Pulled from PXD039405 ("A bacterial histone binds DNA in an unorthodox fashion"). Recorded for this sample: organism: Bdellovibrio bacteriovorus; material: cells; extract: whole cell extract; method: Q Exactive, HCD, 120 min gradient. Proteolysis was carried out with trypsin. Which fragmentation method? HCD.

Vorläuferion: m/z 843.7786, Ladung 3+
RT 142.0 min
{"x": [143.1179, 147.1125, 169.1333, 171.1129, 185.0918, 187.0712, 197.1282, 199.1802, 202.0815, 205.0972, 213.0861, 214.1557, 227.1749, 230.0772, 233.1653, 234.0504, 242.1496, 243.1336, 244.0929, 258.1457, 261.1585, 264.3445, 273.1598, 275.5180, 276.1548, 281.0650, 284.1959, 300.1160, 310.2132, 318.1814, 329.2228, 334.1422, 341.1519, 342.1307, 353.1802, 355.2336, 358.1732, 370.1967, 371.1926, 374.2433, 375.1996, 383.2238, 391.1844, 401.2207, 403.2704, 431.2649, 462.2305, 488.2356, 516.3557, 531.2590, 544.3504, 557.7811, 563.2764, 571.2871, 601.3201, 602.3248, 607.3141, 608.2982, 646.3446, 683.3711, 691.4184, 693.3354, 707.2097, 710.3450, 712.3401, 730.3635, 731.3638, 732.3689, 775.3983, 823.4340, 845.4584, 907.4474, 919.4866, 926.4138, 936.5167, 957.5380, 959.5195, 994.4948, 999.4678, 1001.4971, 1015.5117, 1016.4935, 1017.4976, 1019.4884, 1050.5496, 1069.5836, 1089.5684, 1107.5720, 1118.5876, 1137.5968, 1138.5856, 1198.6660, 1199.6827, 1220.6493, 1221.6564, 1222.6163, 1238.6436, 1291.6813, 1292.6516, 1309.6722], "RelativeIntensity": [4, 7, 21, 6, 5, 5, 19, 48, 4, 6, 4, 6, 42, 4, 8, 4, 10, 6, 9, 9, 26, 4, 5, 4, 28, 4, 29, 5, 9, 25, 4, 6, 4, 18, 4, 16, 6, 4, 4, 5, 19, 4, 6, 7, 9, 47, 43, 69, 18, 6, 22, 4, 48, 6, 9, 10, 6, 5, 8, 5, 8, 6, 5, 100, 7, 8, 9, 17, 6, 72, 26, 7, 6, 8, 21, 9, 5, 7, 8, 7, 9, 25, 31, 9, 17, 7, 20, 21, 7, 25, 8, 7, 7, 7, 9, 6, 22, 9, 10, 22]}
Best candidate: ILFGLFGEETLATSNLLFTSNNK - almost certain, 99%
PTMs: none
Elemental formula: C116H181N27O36
Precursor mass error: -0.9 ppm
Cleavages seen: 18 of 22
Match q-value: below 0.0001
Organism: Bdellovibrio bacteriovorus
Observed mass: 2528.314 Da
Labelled peaks: 143.1179 (int. GL-CO), 147.1125 (y1), 171.1129 (int. GL), 187.0712 (int. GE), 199.1802 (a2), 202.0815 (int. SN), 205.0972 (int. FG), 227.1749 (b2), 261.1585 (y2), 318.1814 (int. LFG), 334.1422 (int. FGE), 358.1732 (y3-NH3), 374.2433 (b3), 375.1996 (y3), 403.2704 (a4), 431.2649 (b4), 462.2305 (y4), 516.3557 (a5), 544.3504 (b5), 563.2764 (y5), 646.3446 (y12-H2O++), 691.4184 (b6), 710.3450 (y6), 823.4340 (y7), 919.4866 (y8-NH3), 936.5167 (y8), 1050.5496 (y9), 1089.5684 (b10-H2O), 1107.5720 (b10), 1137.5968 (y10), 1220.6493 (b11), 1221.6564 (b11 M+1), 1238.6436 (y11), 1291.6813 (b12), 1292.6516 (y12-NH3), 1309.6722 (y12)